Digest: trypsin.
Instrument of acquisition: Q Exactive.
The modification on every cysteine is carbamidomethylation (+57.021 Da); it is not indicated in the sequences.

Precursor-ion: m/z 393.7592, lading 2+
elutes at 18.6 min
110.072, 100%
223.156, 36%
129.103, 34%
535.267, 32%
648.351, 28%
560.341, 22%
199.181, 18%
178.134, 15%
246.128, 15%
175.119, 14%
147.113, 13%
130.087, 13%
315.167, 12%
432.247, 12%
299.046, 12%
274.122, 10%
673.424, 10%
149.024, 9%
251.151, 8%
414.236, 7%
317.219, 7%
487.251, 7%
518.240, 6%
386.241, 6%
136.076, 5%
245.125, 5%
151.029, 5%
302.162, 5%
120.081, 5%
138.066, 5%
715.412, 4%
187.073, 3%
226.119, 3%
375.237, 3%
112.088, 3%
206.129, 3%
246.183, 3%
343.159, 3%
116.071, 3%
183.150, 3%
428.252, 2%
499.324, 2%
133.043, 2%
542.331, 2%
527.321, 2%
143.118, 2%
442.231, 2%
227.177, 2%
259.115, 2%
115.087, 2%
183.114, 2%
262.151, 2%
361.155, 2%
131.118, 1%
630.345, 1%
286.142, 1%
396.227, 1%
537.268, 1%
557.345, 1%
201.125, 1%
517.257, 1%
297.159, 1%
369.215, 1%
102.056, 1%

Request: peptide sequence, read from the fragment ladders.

Precursor record: m/z 393.7592 | charge 2+ | neutral mass 785.504 Da.

We read the y series from the C-terminus, starting from water plus a proton (19.018):
y1 147.113: +128.095 = K
y2 246.183: +99.070 = V
y3 317.219: +71.036 = A
y4 432.247: +115.028 = D
y5 560.341: +128.094 = K
y6 673.424: +113.083 = L/I
Remaining mass between the last y ion and MH+: 113.09 = L/I

Peptide: LLKDAVK | calculated mass: 785.501 Da. Note that the steps do not separate L from I.

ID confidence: 0.98
Interpreted peaks:
129.103 → y1-H2O
130.087 → y1-NH3
147.113 → y1
199.181 → a2
227.177 → b2
246.183 → y2
286.142 → int(DAV)
315.167 → int(KDA)
317.219 → y3
414.236 → y4-H2O
428.252 → int(LKDA)
432.247 → y4
542.331 → y5-H2O
560.341 → y5
673.424 → y6